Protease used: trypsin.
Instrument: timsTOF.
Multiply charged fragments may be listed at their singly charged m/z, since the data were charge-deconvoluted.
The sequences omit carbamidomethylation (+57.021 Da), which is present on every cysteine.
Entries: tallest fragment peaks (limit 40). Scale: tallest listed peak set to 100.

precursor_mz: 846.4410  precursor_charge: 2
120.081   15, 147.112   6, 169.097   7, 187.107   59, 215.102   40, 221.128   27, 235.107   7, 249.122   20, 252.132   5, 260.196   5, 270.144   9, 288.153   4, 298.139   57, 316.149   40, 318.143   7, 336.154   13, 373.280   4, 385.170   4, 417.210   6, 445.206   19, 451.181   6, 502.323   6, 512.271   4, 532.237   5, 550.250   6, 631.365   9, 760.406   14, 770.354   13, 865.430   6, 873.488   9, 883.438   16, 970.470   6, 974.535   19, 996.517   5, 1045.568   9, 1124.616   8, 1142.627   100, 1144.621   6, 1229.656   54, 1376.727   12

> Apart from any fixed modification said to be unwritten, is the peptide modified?
No modification to report.

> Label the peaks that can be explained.
1142.627 y10; 187.107 a2; 298.139 b3-H2O; 1229.656 y11; 316.149 b3; 215.102 b2; 221.128 internal TF-CO; 249.122 internal TF; 445.206 b4-H2O; 974.535 y8; 120.081 F immonium; 760.406 y6; 336.154 internal TFS; 1376.727 y12; 1045.568 y9; 270.144 internal PAT; 873.488 y7; 631.365 y5; 1124.616 y10-H2O; 318.143 internal TFS-H2O; 235.107 internal FS; 169.097 internal PA; 502.323 y4; 147.112 y1; 550.250 b5; 532.237 b5-H2O; 252.132 internal PAT-H2O; 260.196 y2; 512.271 internal PATIE; 288.153 a3; 373.280 y3

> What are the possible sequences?
DVTFSPATIEEELIK, confident, 99%